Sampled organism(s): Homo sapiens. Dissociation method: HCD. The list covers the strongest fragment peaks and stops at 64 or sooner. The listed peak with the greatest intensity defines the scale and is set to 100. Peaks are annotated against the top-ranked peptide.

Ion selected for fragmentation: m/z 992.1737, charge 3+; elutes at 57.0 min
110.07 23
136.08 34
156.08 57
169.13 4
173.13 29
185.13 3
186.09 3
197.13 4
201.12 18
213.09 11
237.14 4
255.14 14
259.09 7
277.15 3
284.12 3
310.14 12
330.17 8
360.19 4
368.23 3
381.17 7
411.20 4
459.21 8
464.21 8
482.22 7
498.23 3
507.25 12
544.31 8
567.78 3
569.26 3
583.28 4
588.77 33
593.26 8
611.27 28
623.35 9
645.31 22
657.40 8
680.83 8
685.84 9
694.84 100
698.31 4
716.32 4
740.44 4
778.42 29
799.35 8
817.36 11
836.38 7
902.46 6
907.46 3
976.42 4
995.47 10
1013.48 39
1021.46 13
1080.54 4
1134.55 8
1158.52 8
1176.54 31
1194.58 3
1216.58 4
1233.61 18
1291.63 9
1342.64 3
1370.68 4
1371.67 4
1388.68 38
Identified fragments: 156.08 y1, 255.14 y2, 368.23 y3, 277.15 y5^2+, 778.42 y7, 907.46 y8, 1194.58 y11, 1291.63 y12, 1388.68 y13, 694.84 y13^2+, 201.12 b2, 330.17 b3, 459.21 b4, 716.32 b7, 817.36 b8, 1013.48 b10, 1176.54 b11, 237.14 y2-H2O, 1370.68 y13-H2O, 685.84 y13-H2O^2+, 569.26 b6-H2O, 698.31 b7-H2O, 799.35 b8-H2O, 995.47 b10-H2O, 1158.52 b11-H2O, 1342.64 b13-H2O, 173.13 a2, 169.13 int. PV-CO, 185.13 int. LA, 186.09 int. QG, 197.13 int. PV, 213.09 int. PD, 259.09 int. EE, 284.12 int. PDA, 310.14 int. PPD, 360.19 int. PVY, 381.17 int. PPDA, 411.20 int. PQGQ, 482.22 int. PPDAT, 544.31 int. PVYLA, 611.27 int. PPDATE, 623.35 int. PQGQLV, 657.40 int. PVYLAL, 110.07 immonium H, 136.08 immonium Y, 1371.67 y13-H2O isotope
Shortlist: {"TVEEGAETPVYLALLPPDATEPQGQLVH": "confident"}
Chemical formula: C133H208N32O45
Share of listed intensity explained: 79%
Taxon: Homo sapiens
Observed mass: 2973.499 Da